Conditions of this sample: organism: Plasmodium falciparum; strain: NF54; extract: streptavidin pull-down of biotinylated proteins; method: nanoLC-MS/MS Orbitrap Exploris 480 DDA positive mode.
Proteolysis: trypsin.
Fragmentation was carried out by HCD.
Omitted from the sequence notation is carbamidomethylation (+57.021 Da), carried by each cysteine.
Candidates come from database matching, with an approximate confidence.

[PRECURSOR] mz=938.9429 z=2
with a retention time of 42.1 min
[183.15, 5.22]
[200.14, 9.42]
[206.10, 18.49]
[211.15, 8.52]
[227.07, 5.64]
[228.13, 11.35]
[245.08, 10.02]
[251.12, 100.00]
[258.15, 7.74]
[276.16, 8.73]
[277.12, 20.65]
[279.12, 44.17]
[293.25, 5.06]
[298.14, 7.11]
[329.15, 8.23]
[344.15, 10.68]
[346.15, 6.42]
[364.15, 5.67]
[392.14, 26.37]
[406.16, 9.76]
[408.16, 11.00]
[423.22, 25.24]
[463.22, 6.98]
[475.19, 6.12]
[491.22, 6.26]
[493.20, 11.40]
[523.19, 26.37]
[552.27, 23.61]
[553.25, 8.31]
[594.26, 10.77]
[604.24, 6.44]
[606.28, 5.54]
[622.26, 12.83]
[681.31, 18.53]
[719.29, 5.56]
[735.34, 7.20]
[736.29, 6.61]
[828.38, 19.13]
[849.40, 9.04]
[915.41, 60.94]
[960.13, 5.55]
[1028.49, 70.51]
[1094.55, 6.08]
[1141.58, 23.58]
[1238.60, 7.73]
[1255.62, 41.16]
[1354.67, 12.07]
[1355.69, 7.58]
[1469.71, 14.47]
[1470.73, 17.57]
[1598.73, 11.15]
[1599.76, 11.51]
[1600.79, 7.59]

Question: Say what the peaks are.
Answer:
276.16: y2
423.22: y3
552.27: y4
681.31: y5
828.38: y6
915.41: y7
1028.49: y8
1141.58: y9
1255.62: y10
1354.67: y11
1469.71: y12
279.12: b2
408.16: b3
523.19: b4
622.26: b5
736.29: b6
258.15: y2-H2O
1238.60: y10-NH3
604.24: b5-H2O
251.12: a2
594.26: a5
200.14: internal-NI-CO
227.07: internal-ED-H2O
228.13: internal-NI
245.08: internal-ED
277.12: internal-FE
329.15: internal-DVN
344.15: internal-EDV
364.15: internal-SFE
392.14: internal-FED
406.16: internal-FEE
491.22: internal-FEDV
493.20: internal-SFEE

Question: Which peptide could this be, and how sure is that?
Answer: MFEDVNILSFEEFEK
Conf.: 0.99
Also possible: none in contention

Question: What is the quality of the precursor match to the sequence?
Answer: A theoretical m/z of 938.9373 puts the error at +6.0 ppm.

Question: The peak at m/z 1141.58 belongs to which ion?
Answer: At m/z 1141.58 the ion is y9, which denotes the last 9 residues (ILSFEEFEK), charge 1+.

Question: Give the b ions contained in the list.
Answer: b2, b3, b4, b5 and b6.

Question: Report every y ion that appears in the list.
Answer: y2, y3, y4, y5, y6, y7, y8, y9, y10, y11 and y12.